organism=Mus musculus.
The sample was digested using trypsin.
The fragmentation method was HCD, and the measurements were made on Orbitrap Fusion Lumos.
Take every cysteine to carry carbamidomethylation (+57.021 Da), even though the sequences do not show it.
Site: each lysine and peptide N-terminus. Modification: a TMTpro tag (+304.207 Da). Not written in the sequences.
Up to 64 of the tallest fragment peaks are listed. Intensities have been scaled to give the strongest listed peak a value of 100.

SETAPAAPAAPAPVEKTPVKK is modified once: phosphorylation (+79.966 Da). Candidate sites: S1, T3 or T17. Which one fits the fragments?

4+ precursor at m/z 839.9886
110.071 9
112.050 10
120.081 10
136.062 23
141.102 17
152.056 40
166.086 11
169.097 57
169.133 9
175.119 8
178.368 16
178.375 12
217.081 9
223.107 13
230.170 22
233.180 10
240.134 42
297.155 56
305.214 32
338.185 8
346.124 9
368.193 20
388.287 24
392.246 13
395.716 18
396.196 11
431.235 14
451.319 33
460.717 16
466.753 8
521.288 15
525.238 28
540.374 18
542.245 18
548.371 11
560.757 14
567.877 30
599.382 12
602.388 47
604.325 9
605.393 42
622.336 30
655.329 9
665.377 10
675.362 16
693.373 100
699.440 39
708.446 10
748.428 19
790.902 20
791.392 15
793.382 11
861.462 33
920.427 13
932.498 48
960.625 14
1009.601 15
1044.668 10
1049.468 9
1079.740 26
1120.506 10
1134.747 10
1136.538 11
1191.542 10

The assignment to T17 agrees with b4+ at 693.373, b6+ at 861.462 and b7+ at 932.498, while the assignment to T3 does not. ion(s): b4+ at 693.373, b6+ at 861.462 and b7+ at 932.498 | fits: T17 | does not fit: S1. Site = T17; peptide = SETAPAAPAAPAPVEKT[Phospho]PVKK.

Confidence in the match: confident, 99%
Peaks accounted for:
mz,ion
240.134,int. APA
305.214,tag ion
392.246,b1+
451.319,y1+
521.288,b2+
540.374,y4++
604.325,b3-H2O+
622.336,b3+
665.377,a4+
675.362,b4-H2O+
693.373,b4+
861.462,b6+
932.498,b7+
960.625,y9-H3PO4++
1044.668,y11-H3PO4++
1079.740,y4+